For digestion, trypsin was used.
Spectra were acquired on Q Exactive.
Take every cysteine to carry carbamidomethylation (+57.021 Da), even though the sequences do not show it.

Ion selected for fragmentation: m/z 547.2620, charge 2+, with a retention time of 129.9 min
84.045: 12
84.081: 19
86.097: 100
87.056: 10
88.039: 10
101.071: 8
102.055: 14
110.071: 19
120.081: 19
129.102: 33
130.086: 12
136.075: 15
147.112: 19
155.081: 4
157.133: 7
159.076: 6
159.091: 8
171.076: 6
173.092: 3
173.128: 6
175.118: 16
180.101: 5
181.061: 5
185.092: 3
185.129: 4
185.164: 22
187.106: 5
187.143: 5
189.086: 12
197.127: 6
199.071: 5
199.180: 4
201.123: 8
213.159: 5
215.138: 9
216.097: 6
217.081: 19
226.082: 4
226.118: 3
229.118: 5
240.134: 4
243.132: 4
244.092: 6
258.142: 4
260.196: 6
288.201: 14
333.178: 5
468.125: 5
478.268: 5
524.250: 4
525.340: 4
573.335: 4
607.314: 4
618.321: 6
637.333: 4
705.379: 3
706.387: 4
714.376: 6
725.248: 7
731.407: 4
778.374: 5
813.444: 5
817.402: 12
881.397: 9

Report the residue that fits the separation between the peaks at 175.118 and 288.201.
Taking the difference yields 113.083, in agreement with leucine or isoleucine (L/I), residue mass 113.084.

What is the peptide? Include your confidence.
SEVDM(ox)LDIR
Chance of being right: 99%

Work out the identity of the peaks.
| m/z | ion |
|---|---|
| 84.045 | imm(E-H2O) |
| 86.097 | imm(L/I) |
| 88.039 | imm(D) |
| 102.055 | imm(E) |
| 175.118 | y1 |
| 189.086 | a2 |
| 199.071 | b2-H2O |
| 217.081 | b2 |
| 288.201 | y2 |
| 714.376 | y6-CH4SO |
| 778.374 | y6 |
| 813.444 | y7-CH4SO |